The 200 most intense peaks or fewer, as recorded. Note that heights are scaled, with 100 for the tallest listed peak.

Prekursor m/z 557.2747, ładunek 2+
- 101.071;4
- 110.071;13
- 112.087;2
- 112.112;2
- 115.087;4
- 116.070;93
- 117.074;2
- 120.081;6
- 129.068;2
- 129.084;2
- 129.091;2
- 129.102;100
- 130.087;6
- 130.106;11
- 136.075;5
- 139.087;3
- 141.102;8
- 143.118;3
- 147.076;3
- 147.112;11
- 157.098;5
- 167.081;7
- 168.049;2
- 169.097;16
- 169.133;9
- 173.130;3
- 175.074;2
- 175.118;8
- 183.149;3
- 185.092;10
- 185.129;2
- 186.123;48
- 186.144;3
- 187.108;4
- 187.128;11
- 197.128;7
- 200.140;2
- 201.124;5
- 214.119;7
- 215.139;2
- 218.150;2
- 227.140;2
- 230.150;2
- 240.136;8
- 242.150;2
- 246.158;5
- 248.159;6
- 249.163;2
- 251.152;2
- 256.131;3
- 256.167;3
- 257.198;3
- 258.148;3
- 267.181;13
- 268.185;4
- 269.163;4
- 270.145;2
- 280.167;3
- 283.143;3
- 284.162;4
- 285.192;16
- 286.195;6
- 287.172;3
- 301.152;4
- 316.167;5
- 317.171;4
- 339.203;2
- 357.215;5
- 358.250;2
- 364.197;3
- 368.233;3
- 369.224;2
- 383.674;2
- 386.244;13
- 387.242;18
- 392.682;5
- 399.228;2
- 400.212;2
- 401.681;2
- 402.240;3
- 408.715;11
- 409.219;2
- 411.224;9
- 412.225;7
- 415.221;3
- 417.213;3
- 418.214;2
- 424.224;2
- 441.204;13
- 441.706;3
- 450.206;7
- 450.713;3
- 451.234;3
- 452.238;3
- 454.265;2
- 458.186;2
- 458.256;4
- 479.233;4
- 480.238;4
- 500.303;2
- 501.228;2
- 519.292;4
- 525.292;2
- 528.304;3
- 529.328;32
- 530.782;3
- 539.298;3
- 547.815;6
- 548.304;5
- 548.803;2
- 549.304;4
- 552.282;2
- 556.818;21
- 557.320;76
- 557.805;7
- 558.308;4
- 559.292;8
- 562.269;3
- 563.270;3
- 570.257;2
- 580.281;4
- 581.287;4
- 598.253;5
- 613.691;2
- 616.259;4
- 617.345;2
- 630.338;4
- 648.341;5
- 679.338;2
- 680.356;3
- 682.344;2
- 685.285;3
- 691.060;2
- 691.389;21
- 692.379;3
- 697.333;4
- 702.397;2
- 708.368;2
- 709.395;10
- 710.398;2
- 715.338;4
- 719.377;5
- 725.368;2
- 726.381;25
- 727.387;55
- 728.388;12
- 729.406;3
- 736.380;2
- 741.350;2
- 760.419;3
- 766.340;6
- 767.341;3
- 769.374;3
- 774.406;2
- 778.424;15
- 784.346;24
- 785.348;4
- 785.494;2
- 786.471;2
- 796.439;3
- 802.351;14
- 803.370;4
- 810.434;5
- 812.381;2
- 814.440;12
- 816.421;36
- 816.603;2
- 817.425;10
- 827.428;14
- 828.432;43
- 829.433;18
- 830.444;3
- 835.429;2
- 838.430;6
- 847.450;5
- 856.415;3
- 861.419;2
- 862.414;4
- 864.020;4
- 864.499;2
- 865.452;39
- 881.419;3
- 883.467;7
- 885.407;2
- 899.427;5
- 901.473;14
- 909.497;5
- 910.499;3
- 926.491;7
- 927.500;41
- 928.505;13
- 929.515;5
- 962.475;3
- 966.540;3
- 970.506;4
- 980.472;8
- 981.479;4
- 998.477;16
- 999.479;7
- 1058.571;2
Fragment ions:
m/z 101.071: Q immonium
m/z 116.070: y1
m/z 117.074: y1 M+1
m/z 197.128: y2-H2O
m/z 215.139: y2
m/z 230.150: a2
m/z 240.136: b2-H2O
m/z 258.148: b2
m/z 392.682: b7-H2O²⁺
m/z 399.228: y4
m/z 401.681: b7²⁺
m/z 441.204: b8-H2O²⁺
m/z 441.706: b8-H2O²⁺ M+1
m/z 450.206: b8²⁺
m/z 450.713: b8²⁺ M+1
m/z 501.228: b4
m/z 598.253: b5-H2O
m/z 616.259: b5
m/z 715.338: b6
m/z 784.346: b7-H2O
m/z 785.348: b7-H2O M+1
m/z 802.351: b7
m/z 856.415: y8
m/z 899.427: b8
m/z 980.472: b9-H2O
m/z 981.479: b9-H2O M+1
m/z 998.477: b9
m/z 999.479: b9 M+1
Best candidate: EKQDDVSPVP, 99%
Modifications: none; Chemical formula: C47H76N12O19; Precursor error: -0.1 ppm; Matched intensity: 17%; Bond coverage: 7 of 9; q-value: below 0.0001; Protein match: beta-N-acetylhexosaminidase (Amuc_1924, B2UNM1); Neutral mass: 1112.535 Da; Order taken from the database: E1-K2, Q3-D4
Looks chimeric with: GKVTPAFYTK [z=2] - y1 147.112, b2 186.123, y2 248.159, b3 285.192, y3 411.224, y6 726.381, y7 827.428

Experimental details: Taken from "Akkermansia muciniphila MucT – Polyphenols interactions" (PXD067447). Sample species: Akkermansia muciniphila ATCC BAA-835. Sample conditions: strain: MucT (ATCC BAA-835); material: cells; medium: basal medium; treatment: vehicle control; time: 21 h. The peptides result from digestion with trypsin. Spectra were recorded on Orbitrap Exploris 480 using HCD fragmentation.